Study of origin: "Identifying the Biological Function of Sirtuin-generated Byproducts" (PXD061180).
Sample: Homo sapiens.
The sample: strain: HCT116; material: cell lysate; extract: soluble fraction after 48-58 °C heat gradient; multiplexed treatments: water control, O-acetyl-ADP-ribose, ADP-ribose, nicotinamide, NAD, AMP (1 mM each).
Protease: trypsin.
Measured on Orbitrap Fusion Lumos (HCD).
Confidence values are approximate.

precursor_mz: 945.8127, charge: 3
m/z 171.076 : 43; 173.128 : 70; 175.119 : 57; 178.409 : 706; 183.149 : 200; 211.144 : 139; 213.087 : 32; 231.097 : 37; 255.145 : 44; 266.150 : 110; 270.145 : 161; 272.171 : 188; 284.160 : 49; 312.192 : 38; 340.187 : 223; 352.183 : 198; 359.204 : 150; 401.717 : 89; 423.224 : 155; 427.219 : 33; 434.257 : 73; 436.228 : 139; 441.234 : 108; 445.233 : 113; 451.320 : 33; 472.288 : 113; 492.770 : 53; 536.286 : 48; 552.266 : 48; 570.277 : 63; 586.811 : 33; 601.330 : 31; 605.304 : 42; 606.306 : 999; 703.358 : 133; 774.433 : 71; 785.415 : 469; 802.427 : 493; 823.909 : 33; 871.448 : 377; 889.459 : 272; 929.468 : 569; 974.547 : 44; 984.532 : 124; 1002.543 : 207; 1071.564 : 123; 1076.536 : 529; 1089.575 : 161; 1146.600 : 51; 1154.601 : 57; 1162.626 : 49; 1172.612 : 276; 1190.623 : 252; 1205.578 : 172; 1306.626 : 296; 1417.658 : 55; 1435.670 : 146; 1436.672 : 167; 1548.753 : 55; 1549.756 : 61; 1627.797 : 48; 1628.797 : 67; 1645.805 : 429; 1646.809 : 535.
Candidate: [TMTpro]-EGDPVSLSTPLETEFGSPSELSPR (high)
Molecular formula: C117[13C]7H196N28[15N]2O45
Monoisotopic mass: 2834.4146 Da
Share of listed intensity explained: 81%
Bonds covered: 20 of 23
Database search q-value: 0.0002
Protein match: Telomerase Cajal body protein 1 (WRAP53, Q9BUR4)
Position in protein: 69-92
Identified fragments: y1 at 175.12; int. PL-CO at 183.15; int. PL at 211.14; int. DP at 213.09; int. ET at 231.10; y2-NH3 at 255.15; int. PVS-H2O at 266.15; y2 at 272.17; int. PVS at 284.16; int. TPL at 312.19; int. PLE at 340.19; y3 at 359.20; int. PSEL at 427.22; b1 at 434.26; int. TPLE at 441.23; y4 at 472.29; int. PLETE at 570.28; y5 at 601.33; b3 at 606.31; b4 at 703.36; a5 at 774.43; y7 at 785.42; b5 at 802.43; b6-H2O at 871.45; b6 at 889.46; y9 at 929.47; a7 at 974.55; b7-H2O at 984.53; b7 at 1002.54; b8-H2O at 1071.56; y10 at 1076.54; b8 at 1089.58; a9 at 1162.63; b9-H2O at 1172.61; b9 at 1190.62; y11 at 1205.58; y12 at 1306.63; y13-H2O at 1417.66; y13 at 1435.67; y13 isotope at 1436.67; y14 at 1548.75; y14 isotope at 1549.76; y15-H2O at 1627.80; y15-H2O isotope at 1628.80; y15 at 1645.81; y15 isotope at 1646.81